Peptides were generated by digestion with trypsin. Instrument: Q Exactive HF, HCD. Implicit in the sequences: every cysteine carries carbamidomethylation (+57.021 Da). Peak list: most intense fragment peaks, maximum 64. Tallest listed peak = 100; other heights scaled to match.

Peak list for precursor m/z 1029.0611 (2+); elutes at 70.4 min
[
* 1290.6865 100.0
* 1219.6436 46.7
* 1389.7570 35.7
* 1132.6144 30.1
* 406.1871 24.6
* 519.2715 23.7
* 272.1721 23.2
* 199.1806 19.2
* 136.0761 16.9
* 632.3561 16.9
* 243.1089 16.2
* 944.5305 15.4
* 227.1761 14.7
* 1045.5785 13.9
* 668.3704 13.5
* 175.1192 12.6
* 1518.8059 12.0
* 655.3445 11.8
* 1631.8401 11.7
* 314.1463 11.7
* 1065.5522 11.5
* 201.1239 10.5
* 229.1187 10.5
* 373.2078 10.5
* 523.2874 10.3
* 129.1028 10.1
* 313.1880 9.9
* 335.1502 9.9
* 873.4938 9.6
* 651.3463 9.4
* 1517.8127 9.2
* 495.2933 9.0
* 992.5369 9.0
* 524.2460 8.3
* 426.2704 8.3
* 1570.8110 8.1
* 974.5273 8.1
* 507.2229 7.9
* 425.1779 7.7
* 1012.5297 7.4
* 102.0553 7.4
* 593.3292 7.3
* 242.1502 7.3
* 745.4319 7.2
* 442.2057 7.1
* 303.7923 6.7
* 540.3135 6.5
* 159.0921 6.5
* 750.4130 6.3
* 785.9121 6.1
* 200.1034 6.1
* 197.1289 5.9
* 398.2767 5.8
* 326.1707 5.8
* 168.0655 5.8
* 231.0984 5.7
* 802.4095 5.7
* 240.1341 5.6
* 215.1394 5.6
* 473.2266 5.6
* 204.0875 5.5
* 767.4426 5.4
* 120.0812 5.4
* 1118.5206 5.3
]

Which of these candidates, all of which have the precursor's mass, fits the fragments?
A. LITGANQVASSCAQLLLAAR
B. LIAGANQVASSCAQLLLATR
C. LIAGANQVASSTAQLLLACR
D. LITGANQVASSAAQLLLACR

It is C, LIAGANQVASSTAQLLLACR. Matches (b and y ions) = 2 for A, 14 for B, 21 for C and 9 for D.

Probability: 0.99
Interpreted peaks:
1290.6865 → y12
1219.6436 → y11
1389.7570 → y13
1132.6144 → y10
406.1871 → y3
519.2715 → y4
199.1806 → a2
632.3561 → y5
243.1089 → internal-NQ
944.5305 → y8
227.1761 → b2
1045.5785 → y9
668.3704 → b7
175.1192 → y1
1518.8059 → y14 isotope
1631.8401 → y15
314.1463 → internal-ANQ
523.2874 → b6-NH3
313.1880 → internal-AQL
335.1502 → y2
873.4938 → y7
651.3463 → b7-NH3
1517.8127 → y14
426.2704 → b5
1012.5297 → b11
242.1502 → internal-QL
745.4319 → y6
540.3135 → b6
750.4130 → b8-NH3
200.1034 → internal-AQ
398.2767 → a5
767.4426 → b8